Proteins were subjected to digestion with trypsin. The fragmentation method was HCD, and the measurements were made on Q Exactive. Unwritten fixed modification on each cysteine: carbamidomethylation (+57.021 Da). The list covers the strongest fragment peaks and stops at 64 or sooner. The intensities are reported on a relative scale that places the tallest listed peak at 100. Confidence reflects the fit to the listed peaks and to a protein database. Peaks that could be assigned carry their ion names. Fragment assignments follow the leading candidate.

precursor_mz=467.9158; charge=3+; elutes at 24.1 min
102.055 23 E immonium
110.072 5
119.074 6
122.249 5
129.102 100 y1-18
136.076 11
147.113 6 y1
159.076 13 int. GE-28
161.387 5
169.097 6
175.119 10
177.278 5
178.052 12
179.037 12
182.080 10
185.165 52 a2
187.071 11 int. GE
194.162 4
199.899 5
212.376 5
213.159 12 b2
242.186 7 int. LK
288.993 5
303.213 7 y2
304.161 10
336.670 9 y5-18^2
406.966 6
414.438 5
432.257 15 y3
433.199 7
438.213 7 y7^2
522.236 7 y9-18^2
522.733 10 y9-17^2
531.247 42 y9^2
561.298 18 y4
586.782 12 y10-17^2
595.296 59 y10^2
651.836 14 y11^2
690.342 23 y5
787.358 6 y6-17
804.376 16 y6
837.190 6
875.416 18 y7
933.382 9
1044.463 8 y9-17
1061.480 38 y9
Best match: VLKGEANEEERK
Confidence in the match: near certain, 99%
Elemental formula: C58H100N18O22; Cleavages seen: 10 of 11; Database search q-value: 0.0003; Observed mass: 1400.726 Da; Order not fixed by the main ion series: G4-E5